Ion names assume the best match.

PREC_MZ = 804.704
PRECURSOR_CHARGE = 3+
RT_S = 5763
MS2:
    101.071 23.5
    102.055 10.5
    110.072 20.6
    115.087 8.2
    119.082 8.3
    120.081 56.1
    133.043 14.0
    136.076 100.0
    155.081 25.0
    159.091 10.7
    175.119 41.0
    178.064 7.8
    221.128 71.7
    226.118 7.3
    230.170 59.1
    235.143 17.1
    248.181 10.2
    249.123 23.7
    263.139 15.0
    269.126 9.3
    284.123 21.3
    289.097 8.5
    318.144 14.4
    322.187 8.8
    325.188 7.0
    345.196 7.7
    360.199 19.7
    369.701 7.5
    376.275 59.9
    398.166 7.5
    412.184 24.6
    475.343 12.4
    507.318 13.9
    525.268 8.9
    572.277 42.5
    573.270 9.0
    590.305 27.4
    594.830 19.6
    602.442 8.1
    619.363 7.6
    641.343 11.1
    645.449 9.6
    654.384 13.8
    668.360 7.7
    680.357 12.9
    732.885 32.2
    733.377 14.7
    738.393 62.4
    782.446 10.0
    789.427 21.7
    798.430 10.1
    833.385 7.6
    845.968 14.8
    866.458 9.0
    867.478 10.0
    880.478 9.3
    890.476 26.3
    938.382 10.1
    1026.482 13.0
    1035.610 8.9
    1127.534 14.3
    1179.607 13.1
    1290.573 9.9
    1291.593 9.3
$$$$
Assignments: {"imm. Q": 101.071, "imm. E": 102.055, "imm. F": 120.081, "imm. C(cam)": 133.043, "imm. Y": 136.076, "y1": 175.119, "a2": 221.128, "b2": 249.123, "int. PGE": 284.123, "int. PGY": 318.144, "y2": 322.187, "y6 2+": 369.701, "b3": 412.184, "int. PGEQI": 525.268, "y5": 641.343, "y6": 738.393, "y7": 866.458, "b8": 938.382, "y8": 1026.482, "y9": 1127.534, "y10": 1290.573}
Proposed peptides:
  TFYDPGEQIAYTC(+57.02)QPGYVFR (prob. 99%)
Mods: carbamidomethylation on C13 | Matched intensity: 45% | Protein match: Beta-2-glycoprotein 1 (APOH, P33703) | Precursor neutral mass: 2411.090 Da

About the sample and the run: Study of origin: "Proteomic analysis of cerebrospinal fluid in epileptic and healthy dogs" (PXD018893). Taxon: Canis lupus familiaris. Protease used: trypsin. Which instrument? Q Exactive Plus.